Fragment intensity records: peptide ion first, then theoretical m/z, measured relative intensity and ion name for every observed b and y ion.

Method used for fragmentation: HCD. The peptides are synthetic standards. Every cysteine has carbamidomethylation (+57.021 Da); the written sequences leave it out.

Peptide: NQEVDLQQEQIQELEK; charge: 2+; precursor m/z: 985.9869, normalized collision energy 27
147.11,10.0 y(1)
243.11,90.0 b(2)
276.16,15.0 y(2)
372.15,100.0 b(3)
389.24,22.0 y(3)
471.22,32.0 b(4)
518.28,28.0 y(4)
586.25,33.0 b(5)
636.83,2.0 y(10)++
646.34,44.0 y(5)
699.33,20.0 b(6)
759.42,25.0 y(6)
827.39,12.0 b(7)
864.94,2.0 y(14)++
887.48,30.0 y(7)
928.97,3.0 y(15)++
955.45,7.0 b(8)
1016.53,46.0 y(8)
1084.49,6.0 b(9)
1144.58,64.0 y(9)
1212.55,6.0 b(10)
1272.64,60.0 y(10)
1325.63,7.0 b(11)
1385.73,34.0 y(11)
1453.69,3.0 b(12)
1500.75,88.0 y(12)
1582.73,7.0 b(13)
1599.82,39.0 y(13)
1728.86,24.0 y(14)

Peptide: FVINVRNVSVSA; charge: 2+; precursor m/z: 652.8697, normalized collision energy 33
177.09,100.0 y(2)
247.14,78.0 b(2)
276.16,6.0 y(3)
360.23,5.0 b(3)
422.25,5.0 b(7)++
471.78,5.0 b(8)++
474.27,4.0 b(4)
515.30,6.0 b(9)++
573.34,3.0 b(5)
729.44,6.0 b(6)
732.40,13.0 y(7)
831.47,11.0 y(8)
843.48,12.0 b(7)
942.55,17.0 b(8)
945.51,45.0 y(9)
1029.58,51.0 b(9)
1058.60,72.0 y(10)
1128.65,36.0 b(10)
1157.66,3.0 y(11)

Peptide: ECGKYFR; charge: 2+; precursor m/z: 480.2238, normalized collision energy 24
175.12,16.0 y(1)
290.08,26.0 b(2)
307.18,3.0 y(4)++
322.19,26.0 y(2)
335.69,18.0 y(5)++
347.10,3.0 b(3)
415.70,77.0 y(6)++
475.20,1.0 b(4)
485.25,82.0 y(3)
613.35,11.0 y(4)
638.26,2.0 b(5)
670.37,100.0 y(5)
785.33,3.0 b(6)
830.40,4.0 y(6)

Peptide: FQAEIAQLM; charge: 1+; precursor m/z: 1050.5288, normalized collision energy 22
263.14,1.0 y(2)
276.13,6.0 b(2)
347.17,4.0 b(3)
391.20,4.0 y(3)
462.24,4.0 y(4)
476.21,16.0 b(4)
575.32,9.0 y(5)
589.30,36.0 b(5)
660.34,34.0 b(6)
704.36,4.0 y(6)
775.40,6.0 y(7)
788.39,66.0 b(7)
901.48,100.0 b(8)

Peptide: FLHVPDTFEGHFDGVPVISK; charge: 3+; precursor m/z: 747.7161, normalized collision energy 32
147.11,14.9 y(1)
234.14,40.3 y(2)
261.16,3.0 b(2)
347.23,19.4 y(3)
350.22,4.5 y(7)++
398.22,100.0 b(3)
446.30,3.0 y(4)
497.29,28.4 b(4)
543.35,37.3 y(5)
549.80,6.0 y(10)++
578.31,4.5 y(11)++
640.81,4.5 b(11)++
642.83,1.5 y(12)++
699.44,6.0 y(7)
766.89,9.0 y(14)++
771.85,3.0 b(13)++
800.36,9.0 b(14)++
814.47,10.4 y(8)
824.40,3.0 y(15)++
849.90,10.4 b(15)++
872.93,55.2 y(16)++
898.43,3.0 b(16)++
922.46,10.4 y(17)++
947.96,3.0 b(17)++
961.54,11.9 y(9)
990.99,3.0 y(18)++
1098.59,3.0 y(10)
1143.55,3.0 b(10)
1155.62,7.5 y(11)
1284.66,3.0 y(12)
1744.85,1.5 y(16)

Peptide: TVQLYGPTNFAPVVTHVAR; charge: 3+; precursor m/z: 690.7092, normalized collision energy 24
175.12,8.4 y(1)
201.12,29.5 b(2)
246.16,5.3 y(2)
329.18,55.8 b(3)
439.76,29.5 y(8)++
442.27,29.5 b(4)
475.28,8.4 y(9)++
482.28,4.2 y(4)
583.33,8.4 y(5)
605.33,12.6 b(5)
656.36,4.2 y(12)++
662.35,5.3 b(6)
682.40,4.2 y(6)
704.89,42.1 y(13)++
733.40,100.0 y(14)++
814.93,91.6 y(15)++
863.45,5.3 b(16)++
871.47,50.5 y(16)++
878.52,91.6 y(8)
935.50,14.7 y(17)++
949.56,17.9 y(9)
1096.63,8.4 y(10)
1210.67,5.3 y(11)

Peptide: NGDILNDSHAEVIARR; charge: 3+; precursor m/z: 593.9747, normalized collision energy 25
172.07,19.0 b(2)
287.10,27.0 b(3)
307.71,1.0 y(5)++
400.18,12.0 b(4)
513.27,2.0 b(5)
519.79,9.0 y(9)++
577.31,10.0 y(10)++
634.33,55.0 y(11)++
690.87,100.0 y(12)++
747.41,47.0 y(13)++
804.93,28.0 y(14)++
833.44,15.0 y(15)++

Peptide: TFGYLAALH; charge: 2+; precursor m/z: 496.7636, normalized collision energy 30
156.08,67.0 y(1)
249.12,47.0 b(2)
269.16,38.0 y(2)
306.14,27.0 b(3)
340.20,23.0 y(3)
411.24,29.0 y(4)
446.24,2.0 y(8)++
524.32,33.0 y(5)
687.38,19.0 y(6)
744.40,100.0 y(7)
891.47,7.0 y(8)

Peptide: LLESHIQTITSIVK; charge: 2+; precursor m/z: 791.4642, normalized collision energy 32
147.11,84.0 y(1)
227.18,59.0 b(2)
246.18,100.0 y(2)
356.22,14.0 b(3)
359.27,15.0 y(3)
411.23,1.0 b(7)++
443.25,5.0 b(4)
446.30,30.0 y(4)
461.75,12.0 b(8)++
518.30,11.0 b(9)++
547.34,40.0 y(5)
568.82,12.0 b(10)++
570.34,52.0 y(10)++
580.31,76.0 b(5)
612.34,6.0 b(11)++
613.86,49.0 y(11)++
660.43,15.0 y(6)
678.38,46.0 y(12)++
693.39,65.0 b(6)
734.92,27.0 y(13)++
761.48,37.0 y(7)
821.45,31.0 b(7)
889.54,84.0 y(8)
922.50,38.0 b(8)
1002.62,67.0 y(9)
1035.58,26.0 b(9)
1136.63,11.0 b(10)
1139.68,21.0 y(10)
1223.66,16.0 b(11)
1226.71,21.0 y(11)
1336.75,6.0 b(12)
1355.75,17.0 y(12)
1435.82,7.0 b(13)

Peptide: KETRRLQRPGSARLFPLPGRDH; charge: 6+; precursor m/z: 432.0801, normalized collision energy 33
156.08,100.0 y(1)
271.10,5.4 y(2)
291.14,54.1 y(5)++
336.20,5.4 b(5)++
356.88,16.2 b(8)+++
389.24,5.4 b(9)+++
396.21,5.4 y(7)++
426.91,21.6 y(11)+++
484.23,29.7 y(4)
512.97,5.4 b(13)+++
581.28,78.4 y(5)